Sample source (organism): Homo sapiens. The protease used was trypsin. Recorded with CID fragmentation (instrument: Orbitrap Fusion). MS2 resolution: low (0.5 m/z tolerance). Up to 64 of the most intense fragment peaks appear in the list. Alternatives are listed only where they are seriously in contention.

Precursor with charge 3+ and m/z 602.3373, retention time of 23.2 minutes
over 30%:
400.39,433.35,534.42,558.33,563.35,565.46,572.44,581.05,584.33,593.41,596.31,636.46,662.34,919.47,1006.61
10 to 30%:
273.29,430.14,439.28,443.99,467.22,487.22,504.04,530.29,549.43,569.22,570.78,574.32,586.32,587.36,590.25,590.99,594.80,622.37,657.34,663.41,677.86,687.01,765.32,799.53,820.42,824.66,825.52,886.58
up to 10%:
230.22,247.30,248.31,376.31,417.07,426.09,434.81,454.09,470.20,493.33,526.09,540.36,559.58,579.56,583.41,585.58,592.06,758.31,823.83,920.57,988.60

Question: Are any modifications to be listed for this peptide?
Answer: Yes, it has a TMT 6/10/11-plex tag on the N-terminus, acetylation on K4 and a TMT 6/10/11-plex tag on K13.

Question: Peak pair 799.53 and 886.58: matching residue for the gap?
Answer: The residue mass of serine (S) is 87.03, which matches the gap of 87.05.

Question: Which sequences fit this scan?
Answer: (+229.16)-EGAK(+42.01)YVSHGATGK(+229.16)
Posterior probability: 99%

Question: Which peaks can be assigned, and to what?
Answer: 376.31 -> y1 | 433.35 -> y2 | 534.42 -> y3 | 662.34 -> y5 | 799.53 -> y6 | 400.39 -> y6++ | 886.58 -> y7 | 443.99 -> y7++ | 493.33 -> y8++ | 487.22 -> b3 | 657.34 -> b4 | 820.42 -> b5 | 919.47 -> b6 | 1006.61 -> b7 | 504.04 -> b7++ | 572.44 -> b8++ | 636.46 -> b10++ | 687.01 -> b11++ | 587.36 -> y4-H2O | 988.60 -> b7-H2O | 563.35 -> b8-H2O++ | 677.86 -> b11-H2O++ | 596.31 -> p-H2O+++ | 663.41 -> y5 13C | 920.57 -> b6 13C

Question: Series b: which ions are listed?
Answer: b3, b4, b5, b6, b7, b8, b10 and b11.

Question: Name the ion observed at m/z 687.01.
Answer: The ion observed at m/z 687.01 is b11++. It represents the first 11 residues (EGAKYVSHGAT), charge 2+.

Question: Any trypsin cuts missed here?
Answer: None.